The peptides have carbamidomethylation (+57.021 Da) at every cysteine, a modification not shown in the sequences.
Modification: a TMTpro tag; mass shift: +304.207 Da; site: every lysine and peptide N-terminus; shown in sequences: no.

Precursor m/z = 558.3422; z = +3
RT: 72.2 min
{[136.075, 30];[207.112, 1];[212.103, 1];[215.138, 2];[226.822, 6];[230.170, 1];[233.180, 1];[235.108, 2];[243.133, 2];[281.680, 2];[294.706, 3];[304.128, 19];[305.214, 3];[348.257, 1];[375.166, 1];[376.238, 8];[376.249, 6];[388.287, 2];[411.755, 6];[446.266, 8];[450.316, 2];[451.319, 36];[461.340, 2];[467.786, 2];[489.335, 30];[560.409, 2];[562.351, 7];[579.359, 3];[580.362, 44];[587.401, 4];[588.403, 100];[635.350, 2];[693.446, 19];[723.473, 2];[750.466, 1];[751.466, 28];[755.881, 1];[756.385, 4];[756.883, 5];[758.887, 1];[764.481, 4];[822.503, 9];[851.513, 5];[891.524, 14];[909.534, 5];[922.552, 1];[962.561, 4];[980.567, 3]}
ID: AIVYASALEK (0.99)
Mods: only the fixed ones
Elemental formula: C65[13C]14H131N13[15N]4O21
Theoretical neutral mass: 1672.0057 Da
Precursor mass error: -0.5 ppm
Explained intensity: 82%
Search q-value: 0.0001
Protein match: Penicillin-binding protein 1A (mrcA, Q6MRC8)
Protein positions: 536-545
Organism: Bdellovibrio bacteriovorus
Precursor neutral mass: 1672.005 Da
Residues whose order the peaks leave open: none
Fragment matches: [(451.319, "y1"), (580.362, "y2"), (693.446, "y3"), (764.481, "y4"), (851.513, "y5"), (922.552, "y6"), (376.249, "b1"), (489.335, "b2"), (588.403, "b3"), (751.466, "b4"), (822.503, "b5"), (909.534, "b6"), (980.567, "b7"), (562.351, "y2-H2O"), (281.680, "y2-H2O^2"), (891.524, "b6-H2O"), (962.561, "b7-H2O"), (348.257, "a1"), (461.340, "a2"), (560.409, "a3"), (723.473, "a4"), (207.112, "int. YA-CO"), (215.138, "int. LE-CO"), (235.108, "int. YA"), (243.133, "int. LE"), (136.075, "imm. Y"), (305.214, "whole tag")]

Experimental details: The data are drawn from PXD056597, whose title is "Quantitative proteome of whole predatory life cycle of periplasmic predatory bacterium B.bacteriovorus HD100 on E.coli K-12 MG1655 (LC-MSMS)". Sample species: Bdellovibrio bacteriovorus HD100. Sample details: strain: HD100 and K-12 MG1655; material: cell pellet; genotype: wild type; medium: Ca/HEPES buffer. Cleaved with trypsin. Measurements were performed with Orbitrap Fusion Lumos as the instrument.